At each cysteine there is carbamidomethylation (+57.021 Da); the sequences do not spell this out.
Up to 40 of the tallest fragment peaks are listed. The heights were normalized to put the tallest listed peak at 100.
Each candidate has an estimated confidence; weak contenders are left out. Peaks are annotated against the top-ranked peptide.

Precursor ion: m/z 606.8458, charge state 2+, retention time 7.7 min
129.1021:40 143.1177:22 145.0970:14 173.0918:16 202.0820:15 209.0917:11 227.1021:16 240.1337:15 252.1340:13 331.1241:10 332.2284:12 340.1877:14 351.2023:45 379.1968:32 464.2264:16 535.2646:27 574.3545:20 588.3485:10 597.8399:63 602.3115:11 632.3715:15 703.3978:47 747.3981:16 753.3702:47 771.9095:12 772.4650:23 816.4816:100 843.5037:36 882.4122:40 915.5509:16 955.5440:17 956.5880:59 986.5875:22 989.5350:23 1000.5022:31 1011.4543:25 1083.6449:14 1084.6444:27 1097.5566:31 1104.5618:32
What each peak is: 332.23 [y3 +GKK]; 574.35 [y5 +LE]; 703.40 [y6 +E]; 816.48 [y7 +L]; 915.55 [y8 +V]; 986.59 [y9 +A]; 1083.64 [y10 +P]; 227.10 [b2 +EP]; 129.10 [y1-18]; 209.09 [b2-18]; 379.20 [b4-18]; 597.84 [parent-18^2+]
ID: EPAVLELEGKK, probability 0.99
Modifications: none
Calculated monoisotopic mass: 1211.6762 Da
Precursor error: +0.7 ppm
Share of listed intensity explained: 37%
Backbone bonds with an ion: 7 of 10
Observed mass: 1211.677 Da
Likely also present: KQLAALTQAIR (2+, m/z 606.87): 588.35 [y5]; 772.47 [y7]; 843.50 [y8]; 956.59 [y9]; 1084.64 [y10]

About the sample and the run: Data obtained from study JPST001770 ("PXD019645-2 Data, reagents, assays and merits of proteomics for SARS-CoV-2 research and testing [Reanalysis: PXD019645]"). Cleavage enzyme: trypsin. Spectrometer: Orbitrap Fusion Lumos.